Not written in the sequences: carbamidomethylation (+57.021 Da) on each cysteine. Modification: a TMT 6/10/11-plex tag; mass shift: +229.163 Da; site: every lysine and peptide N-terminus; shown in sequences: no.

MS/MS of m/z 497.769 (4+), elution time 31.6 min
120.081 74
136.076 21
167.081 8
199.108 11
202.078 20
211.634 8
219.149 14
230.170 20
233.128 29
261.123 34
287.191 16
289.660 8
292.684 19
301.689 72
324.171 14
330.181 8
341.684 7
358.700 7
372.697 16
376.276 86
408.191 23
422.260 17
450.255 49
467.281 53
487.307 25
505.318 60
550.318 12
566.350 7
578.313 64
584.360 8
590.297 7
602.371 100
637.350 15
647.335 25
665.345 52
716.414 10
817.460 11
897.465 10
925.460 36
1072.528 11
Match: GYQSPYFVTNPEK (0.99)
Molecular formula: C87[13C]8H140N18[15N]2O26 | Bond coverage: 11 of 12 | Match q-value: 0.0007 | Order taken from the database: P5-Y6
Ion assignments: 120.08 is imm. F; 136.08 is imm. Y; 230.17 is tag ion; 233.13 is internal PY-CO; 261.12 is internal PY; 287.19 is b1; 292.68 is y3-H2O²⁺; 301.69 is y3²⁺; 376.28 is y1; 408.19 is internal PYF; 422.26 is a2; 450.26 is b2; 487.31 is y2-H2O; 505.32 is y2; 550.32 is a3; 578.31 is b3; 584.36 is y3-H2O; 602.37 is y3; 637.35 is a4; 647.34 is b4-H2O; 665.35 is b4; 716.41 is y4; 817.46 is y5; 897.47 is a6; 925.46 is b6; 1072.53 is b7

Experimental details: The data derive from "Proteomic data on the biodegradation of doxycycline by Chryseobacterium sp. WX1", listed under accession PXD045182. Source species: Chryseobacterium sp. P567. Experimental condition: strain: WX1; material: cells; time: 24 h; medium: doxycycline degradation medium. Enzyme used for proteolysis: trypsin. The mass spectrometer used was Orbitrap Exploris 480, with HCD as the fragmentation method.